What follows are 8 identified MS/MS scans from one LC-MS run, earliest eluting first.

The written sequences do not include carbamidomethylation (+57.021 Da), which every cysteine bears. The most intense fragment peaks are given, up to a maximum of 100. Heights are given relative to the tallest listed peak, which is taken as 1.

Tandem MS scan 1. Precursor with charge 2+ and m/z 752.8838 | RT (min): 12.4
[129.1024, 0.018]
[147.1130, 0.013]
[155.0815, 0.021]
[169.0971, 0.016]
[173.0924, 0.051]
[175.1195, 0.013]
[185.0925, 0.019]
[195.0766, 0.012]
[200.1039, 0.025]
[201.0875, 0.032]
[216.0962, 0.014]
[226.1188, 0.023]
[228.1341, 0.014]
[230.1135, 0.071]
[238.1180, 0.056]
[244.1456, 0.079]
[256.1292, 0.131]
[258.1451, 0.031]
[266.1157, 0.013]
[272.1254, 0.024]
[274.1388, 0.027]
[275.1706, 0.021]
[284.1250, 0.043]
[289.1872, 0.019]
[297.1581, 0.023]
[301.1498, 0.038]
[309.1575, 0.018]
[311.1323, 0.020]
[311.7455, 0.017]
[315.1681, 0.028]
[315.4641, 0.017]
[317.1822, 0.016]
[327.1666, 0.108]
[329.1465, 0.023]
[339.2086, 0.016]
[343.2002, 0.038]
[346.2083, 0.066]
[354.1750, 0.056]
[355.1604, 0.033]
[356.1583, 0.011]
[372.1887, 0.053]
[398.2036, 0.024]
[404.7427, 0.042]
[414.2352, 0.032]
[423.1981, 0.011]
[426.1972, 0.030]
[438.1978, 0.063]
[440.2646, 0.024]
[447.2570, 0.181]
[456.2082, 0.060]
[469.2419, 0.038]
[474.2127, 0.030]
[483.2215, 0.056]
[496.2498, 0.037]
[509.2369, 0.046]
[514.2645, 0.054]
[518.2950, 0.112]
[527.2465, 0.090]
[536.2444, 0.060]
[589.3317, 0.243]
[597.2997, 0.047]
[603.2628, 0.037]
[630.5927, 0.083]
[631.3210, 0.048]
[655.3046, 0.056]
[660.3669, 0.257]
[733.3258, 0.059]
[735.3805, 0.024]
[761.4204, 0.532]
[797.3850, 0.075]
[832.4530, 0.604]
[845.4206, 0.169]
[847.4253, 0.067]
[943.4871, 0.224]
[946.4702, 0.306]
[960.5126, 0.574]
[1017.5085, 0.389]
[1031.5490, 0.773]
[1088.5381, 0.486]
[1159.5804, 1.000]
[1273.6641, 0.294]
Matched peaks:
147.1130	y_1
275.1706	y_2
346.2083	y_3
447.2570	y_4
518.2950	y_5
589.3317	y_6
660.3669	y_7
761.4204	y_8
832.4530	y_9
960.5126	y_10
1031.5490	y_11
173.0924	b_2
274.1388	b_3
129.1024	y_1-H2O
258.1451	y_2-NH3
943.4871	y_10-NH3
155.0815	b_2-H2O
256.1292	b_3-H2O
327.1666	b_4-H2O
456.2082	b_5-H2O
527.2465	b_6-H2O
655.3046	b_7-H2O
200.1039	internal AQ
201.0875	internal AE
272.1254	internal AEA
301.1498	internal QAT
315.1681	internal ATAA
329.1465	internal EAQ
372.1887	internal AQAT
Candidates:
- ATTAEAQATAAATAQK (near certain)
Formula: C61H105N19O25
Calculated mass: 1503.7529 Da
Order not shown by the fragments: A1-T2, A4-E5

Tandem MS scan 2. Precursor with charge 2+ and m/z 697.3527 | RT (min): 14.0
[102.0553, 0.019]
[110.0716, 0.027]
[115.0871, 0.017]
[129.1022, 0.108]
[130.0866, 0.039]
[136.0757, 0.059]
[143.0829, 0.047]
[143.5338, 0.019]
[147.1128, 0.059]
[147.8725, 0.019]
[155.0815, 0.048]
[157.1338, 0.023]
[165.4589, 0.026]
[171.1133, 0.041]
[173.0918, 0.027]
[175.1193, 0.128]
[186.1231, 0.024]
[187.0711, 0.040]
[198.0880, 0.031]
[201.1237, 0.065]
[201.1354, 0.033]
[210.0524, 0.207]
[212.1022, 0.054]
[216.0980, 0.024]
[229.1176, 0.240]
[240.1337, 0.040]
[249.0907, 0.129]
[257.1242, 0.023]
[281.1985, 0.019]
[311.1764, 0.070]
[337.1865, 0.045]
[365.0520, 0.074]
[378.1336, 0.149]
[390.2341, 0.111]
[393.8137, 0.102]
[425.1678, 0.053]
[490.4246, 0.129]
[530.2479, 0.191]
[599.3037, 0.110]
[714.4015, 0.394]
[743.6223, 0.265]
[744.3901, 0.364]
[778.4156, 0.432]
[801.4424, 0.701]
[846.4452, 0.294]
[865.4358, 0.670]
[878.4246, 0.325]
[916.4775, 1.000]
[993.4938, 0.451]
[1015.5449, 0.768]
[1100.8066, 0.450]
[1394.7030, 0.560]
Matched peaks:
147.1128	y_1
390.2341	y_4
778.4156	y_8
865.4358	y_9
993.4938	y_10
229.1176	b_2
129.1022	y_1-H2O
130.0866	y_1-NH3
801.4424	y_9-CH4SO
201.1237	a_2
198.0880	internal SAG-H2O
216.0980	internal SAG
Candidates:
- LDATQSAGM(ox)ITAAK (very likely)
Formula: C57H100N16O22S
Calculated mass: 1392.6919 Da
Order not shown by the fragments: L1-D2, A3-T4, A7-I10, T11-A13

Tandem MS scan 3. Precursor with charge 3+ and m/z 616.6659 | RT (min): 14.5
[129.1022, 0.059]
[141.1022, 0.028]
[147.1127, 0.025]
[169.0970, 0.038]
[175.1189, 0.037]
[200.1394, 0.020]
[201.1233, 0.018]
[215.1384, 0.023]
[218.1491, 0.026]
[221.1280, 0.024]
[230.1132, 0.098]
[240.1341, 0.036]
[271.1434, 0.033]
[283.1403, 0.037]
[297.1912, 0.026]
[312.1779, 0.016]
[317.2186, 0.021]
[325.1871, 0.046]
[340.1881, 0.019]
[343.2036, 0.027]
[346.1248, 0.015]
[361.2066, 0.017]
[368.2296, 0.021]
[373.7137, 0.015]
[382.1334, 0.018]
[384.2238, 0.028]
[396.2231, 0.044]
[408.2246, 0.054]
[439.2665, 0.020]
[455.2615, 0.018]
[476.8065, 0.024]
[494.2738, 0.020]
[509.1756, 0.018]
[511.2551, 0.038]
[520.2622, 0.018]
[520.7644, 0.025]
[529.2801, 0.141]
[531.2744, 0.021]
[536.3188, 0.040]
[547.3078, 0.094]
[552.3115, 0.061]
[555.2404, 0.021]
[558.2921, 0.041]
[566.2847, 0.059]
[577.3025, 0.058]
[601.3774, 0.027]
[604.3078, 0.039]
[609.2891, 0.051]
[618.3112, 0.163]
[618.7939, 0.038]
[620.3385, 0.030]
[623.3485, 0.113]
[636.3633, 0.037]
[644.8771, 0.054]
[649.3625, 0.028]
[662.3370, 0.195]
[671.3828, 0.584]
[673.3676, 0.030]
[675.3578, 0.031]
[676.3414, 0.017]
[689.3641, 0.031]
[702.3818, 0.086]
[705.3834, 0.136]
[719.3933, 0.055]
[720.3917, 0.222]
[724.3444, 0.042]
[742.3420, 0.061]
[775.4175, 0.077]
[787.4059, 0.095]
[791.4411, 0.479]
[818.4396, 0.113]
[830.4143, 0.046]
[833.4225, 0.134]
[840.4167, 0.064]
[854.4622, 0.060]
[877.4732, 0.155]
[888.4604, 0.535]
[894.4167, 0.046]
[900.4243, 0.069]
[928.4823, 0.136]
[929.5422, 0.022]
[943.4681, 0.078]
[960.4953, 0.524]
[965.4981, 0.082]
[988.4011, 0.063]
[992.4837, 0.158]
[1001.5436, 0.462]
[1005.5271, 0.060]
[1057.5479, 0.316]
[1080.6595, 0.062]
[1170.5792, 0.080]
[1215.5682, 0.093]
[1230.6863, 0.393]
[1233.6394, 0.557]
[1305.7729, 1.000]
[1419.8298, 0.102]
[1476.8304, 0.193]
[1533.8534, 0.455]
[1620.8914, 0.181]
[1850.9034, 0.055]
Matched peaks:
147.1127	y_1
218.1491	y_2
317.2186	y_3
547.3078	y_5
662.3370	y_6
775.4175	y_7
960.4953	y_9
1057.5479	y_10
529.2801	y_10++
384.2238	b_4
552.3115	b_6
649.3625	b_7
325.1871	b_7++
720.3917	b_8
791.4411	b_9
396.2231	b_9++
129.1022	y_1-H2O
200.1394	y_2-H2O
201.1233	y_2-NH3
943.4681	y_9-NH3
520.7644	y_10-NH3++
675.3578	y_14-H2O++
702.3818	b_8-H2O
240.1341	internal APA
283.1403	internal PAN
297.1912	internal PAK
346.1248	internal DTE
368.2296	internal AKPA
408.2246	internal PAPAA
Candidates:
- SPAKPAPAAPANLDTEVAK (near certain)
Formula: C81H134N22O27
Calculated mass: 1846.9789 Da
Order not shown by the fragments: S1-K4, P5-A6, A11-N12, T15-E16

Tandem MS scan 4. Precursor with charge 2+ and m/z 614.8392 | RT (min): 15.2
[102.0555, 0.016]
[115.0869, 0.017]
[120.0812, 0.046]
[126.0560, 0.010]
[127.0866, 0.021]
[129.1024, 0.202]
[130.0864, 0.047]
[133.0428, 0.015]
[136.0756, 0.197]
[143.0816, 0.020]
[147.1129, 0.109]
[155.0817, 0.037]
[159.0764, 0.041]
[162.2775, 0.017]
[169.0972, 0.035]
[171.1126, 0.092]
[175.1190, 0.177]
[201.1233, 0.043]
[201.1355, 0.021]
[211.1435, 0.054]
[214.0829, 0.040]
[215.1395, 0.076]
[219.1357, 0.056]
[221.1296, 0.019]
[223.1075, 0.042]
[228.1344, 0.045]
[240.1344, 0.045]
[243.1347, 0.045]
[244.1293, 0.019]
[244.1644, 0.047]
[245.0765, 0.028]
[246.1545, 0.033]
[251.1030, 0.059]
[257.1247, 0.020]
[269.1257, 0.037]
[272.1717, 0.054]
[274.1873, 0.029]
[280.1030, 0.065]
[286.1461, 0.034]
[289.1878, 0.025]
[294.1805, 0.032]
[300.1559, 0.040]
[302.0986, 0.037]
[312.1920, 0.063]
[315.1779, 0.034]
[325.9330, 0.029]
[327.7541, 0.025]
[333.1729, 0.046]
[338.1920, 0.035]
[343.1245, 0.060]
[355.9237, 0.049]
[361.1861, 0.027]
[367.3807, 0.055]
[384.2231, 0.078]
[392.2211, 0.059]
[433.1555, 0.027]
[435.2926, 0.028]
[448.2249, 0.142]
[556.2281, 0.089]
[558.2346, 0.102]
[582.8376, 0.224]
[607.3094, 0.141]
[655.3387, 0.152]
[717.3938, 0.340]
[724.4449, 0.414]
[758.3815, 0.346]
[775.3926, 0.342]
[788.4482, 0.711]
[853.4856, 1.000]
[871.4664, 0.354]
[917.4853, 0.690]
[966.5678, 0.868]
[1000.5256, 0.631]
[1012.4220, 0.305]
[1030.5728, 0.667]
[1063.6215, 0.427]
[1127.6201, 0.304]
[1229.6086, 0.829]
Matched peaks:
147.1129	y_1
448.2249	y_4
717.3938	y_6
788.4482	y_7
917.4853	y_8
1030.5728	y_9
1127.6201	y_10
312.1920	b_3
129.1024	y_1-H2O
130.0864	y_1-NH3
384.2231	y_4-CH4SO
724.4449	y_7-CH4SO
853.4856	y_8-CH4SO
966.5678	y_9-CH4SO
1063.6215	y_10-CH4SO
294.1805	b_3-H2O
171.1126	a_2
582.8376	precursor-CH4SO++
102.0555	immonium E
Candidates:
- TPLEALRPGM(ox)K (near certain)
Formula: C53H93N15O16S
Calculated mass: 1227.6645 Da
Order not shown by the fragments: L6-R7, P8-M10

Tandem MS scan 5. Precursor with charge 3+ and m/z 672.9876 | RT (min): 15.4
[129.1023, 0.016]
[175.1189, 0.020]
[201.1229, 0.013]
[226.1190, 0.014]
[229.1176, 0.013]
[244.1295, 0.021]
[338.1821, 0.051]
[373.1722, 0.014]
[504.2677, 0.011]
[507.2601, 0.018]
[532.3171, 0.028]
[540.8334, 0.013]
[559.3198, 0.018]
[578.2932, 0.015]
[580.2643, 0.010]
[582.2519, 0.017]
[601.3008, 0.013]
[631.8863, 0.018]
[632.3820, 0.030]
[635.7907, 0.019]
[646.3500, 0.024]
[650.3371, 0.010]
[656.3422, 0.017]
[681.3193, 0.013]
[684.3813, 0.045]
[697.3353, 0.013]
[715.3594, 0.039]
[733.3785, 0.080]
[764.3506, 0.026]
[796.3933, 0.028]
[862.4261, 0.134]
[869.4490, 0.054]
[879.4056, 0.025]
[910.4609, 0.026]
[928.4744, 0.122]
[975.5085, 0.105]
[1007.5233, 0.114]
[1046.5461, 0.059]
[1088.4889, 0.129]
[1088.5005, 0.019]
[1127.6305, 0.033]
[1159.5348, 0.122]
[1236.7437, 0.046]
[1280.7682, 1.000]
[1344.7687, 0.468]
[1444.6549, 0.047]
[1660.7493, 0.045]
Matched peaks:
507.2601	y_4
578.2932	y_5
715.3594	y_6
928.4744	y_9
1088.5005	y_10
1159.5348	y_11
580.2643	y_11++
1444.6549	y_14
1660.7493	y_16
244.1295	b_3
129.1023	y_1-H2O
697.3353	y_6-H2O
910.4609	y_9-H2O
635.7907	y_12-H2O++
226.1190	b_3-H2O
Candidates:
- AATLSEGVEACGGVHATCVK (very likely)
Formula: C82H137N25O30S2
Calculated mass: 2015.9405 Da
Order not shown by the fragments: A1-T3, S5-E6, G7-E9, G12-V14, T17-K20

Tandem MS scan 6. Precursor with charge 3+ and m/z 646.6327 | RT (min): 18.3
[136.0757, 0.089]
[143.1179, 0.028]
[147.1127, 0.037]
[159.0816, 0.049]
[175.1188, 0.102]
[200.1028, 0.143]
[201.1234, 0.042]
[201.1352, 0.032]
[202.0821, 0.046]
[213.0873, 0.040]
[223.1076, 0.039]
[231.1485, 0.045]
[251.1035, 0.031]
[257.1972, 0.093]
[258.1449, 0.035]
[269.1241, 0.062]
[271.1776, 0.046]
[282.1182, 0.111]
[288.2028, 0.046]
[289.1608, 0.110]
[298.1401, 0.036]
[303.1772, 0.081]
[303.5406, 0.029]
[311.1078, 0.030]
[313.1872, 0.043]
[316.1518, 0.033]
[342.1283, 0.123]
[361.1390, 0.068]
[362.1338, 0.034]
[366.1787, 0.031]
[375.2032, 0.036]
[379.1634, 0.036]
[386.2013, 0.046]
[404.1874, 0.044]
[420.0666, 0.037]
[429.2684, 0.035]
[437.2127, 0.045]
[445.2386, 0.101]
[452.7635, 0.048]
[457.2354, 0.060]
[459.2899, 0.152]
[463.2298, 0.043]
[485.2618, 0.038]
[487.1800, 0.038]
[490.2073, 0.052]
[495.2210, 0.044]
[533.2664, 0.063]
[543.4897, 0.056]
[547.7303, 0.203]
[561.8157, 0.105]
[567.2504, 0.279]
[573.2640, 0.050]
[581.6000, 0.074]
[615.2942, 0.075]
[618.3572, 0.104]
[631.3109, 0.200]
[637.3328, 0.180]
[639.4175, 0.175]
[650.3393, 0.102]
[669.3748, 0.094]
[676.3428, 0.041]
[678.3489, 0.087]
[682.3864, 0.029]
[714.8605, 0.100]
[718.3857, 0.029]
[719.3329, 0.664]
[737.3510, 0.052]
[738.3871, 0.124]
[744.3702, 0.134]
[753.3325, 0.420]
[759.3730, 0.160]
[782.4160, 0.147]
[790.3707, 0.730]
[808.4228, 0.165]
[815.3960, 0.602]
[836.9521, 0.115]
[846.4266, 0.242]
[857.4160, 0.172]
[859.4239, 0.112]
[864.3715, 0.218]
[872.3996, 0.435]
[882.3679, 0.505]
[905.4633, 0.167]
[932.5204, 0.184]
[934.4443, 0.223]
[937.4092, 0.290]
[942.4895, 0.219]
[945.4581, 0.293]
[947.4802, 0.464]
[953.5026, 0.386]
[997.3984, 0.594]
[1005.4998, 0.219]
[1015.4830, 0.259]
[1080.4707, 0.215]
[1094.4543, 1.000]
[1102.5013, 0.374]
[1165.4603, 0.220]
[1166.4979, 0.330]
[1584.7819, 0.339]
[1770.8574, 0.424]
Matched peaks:
175.1188	y_1
303.1772	y_2
719.3329	y_6
790.3707	y_7
937.4092	y_8
1166.4979	y_11
200.1028	b_3
386.2013	b_5
457.2354	b_6
859.4239	b_10
1015.4830	y_10-CH4SO
Candidates:
- GAAVSASDISAAM(ox)ASEAEQR (near certain)
Formula: C76H128N24O33S
Calculated mass: 1936.8796 Da
Order not shown by the fragments: G1-A3, V4-S5, S7-I9, S15-E18

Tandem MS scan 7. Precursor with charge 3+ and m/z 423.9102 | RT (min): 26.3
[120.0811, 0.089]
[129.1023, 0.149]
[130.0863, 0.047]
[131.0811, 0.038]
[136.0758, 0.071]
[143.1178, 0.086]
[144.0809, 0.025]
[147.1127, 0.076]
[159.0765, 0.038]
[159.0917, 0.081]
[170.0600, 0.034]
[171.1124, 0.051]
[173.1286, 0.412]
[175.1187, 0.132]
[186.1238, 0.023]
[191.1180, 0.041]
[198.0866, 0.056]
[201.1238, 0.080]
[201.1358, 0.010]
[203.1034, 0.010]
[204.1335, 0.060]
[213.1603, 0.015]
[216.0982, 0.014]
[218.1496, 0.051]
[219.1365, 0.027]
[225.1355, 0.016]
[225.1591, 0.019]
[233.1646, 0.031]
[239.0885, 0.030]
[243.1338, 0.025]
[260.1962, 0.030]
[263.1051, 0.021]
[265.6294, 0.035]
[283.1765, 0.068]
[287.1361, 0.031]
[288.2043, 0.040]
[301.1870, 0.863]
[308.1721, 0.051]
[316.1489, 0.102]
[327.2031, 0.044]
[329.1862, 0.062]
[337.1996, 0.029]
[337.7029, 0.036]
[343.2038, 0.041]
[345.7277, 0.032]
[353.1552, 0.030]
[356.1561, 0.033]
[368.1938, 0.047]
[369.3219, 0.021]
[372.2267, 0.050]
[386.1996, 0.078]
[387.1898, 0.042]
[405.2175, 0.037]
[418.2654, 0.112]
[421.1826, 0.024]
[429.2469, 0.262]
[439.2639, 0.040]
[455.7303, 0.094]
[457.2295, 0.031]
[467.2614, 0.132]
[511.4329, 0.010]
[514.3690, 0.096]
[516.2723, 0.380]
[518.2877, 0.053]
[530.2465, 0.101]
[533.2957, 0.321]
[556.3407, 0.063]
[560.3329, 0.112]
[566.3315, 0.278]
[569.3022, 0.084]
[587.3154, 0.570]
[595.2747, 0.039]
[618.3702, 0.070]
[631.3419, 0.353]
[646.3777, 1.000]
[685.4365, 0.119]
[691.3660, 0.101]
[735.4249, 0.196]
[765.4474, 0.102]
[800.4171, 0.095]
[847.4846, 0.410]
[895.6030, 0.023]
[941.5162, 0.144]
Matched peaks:
147.1127	y_1
204.1335	y_2
301.1870	y_3
372.2267	y_4
429.2469	y_5
516.2723	y_6
587.3154	y_7
159.0765	b_2
216.0982	b_3
329.1862	b_4
129.1023	y_1-H2O
130.0863	y_1-NH3
186.1238	y_2-H2O
283.1765	y_3-H2O
569.3022	y_7-H2O
198.0866	b_3-H2O
467.2614	b_6-H2O
566.3315	b_7-H2O
131.0811	a_2
287.1361	internal ASGA
327.2031	internal GLVG
Candidates:
- GTGLVGVVASGAPGK (near certain)
Formula: C55H96N16O18
Calculated mass: 1268.7089 Da
Order not shown by the fragments: G1-T2, V5-V8

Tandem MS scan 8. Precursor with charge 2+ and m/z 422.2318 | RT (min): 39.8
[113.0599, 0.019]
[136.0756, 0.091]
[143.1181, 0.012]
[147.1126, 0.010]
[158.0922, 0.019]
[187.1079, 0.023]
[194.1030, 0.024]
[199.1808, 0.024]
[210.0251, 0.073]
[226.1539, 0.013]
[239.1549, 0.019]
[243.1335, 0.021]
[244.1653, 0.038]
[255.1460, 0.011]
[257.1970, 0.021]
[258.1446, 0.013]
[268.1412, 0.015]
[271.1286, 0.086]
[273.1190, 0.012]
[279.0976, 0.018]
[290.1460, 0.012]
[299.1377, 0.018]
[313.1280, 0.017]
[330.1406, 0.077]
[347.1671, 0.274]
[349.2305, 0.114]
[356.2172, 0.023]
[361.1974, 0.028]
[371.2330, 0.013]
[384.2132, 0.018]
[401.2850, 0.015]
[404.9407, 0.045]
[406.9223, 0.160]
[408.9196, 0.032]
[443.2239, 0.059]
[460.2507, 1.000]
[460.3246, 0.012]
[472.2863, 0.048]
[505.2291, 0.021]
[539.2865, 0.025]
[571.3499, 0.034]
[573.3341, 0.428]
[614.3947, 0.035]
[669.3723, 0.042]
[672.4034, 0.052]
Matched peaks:
147.1126	y_1
573.3341	y_6
672.4034	y_7
271.1286	b_2
187.1079	y_2-NH3
371.2330	y_4-NH3
243.1335	a_2
Candidates:
- (ac)-EVQGALGK (very likely)
Formula: C36H62N10O13
Calculated mass: 842.4498 Da
Order not shown by the fragments: Q3-G7

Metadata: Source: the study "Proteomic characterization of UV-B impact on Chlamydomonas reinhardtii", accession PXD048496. This sample is of Chlamydomonas reinhardtii origin. enzyme=trypsin. Instrument = Q Exactive HF.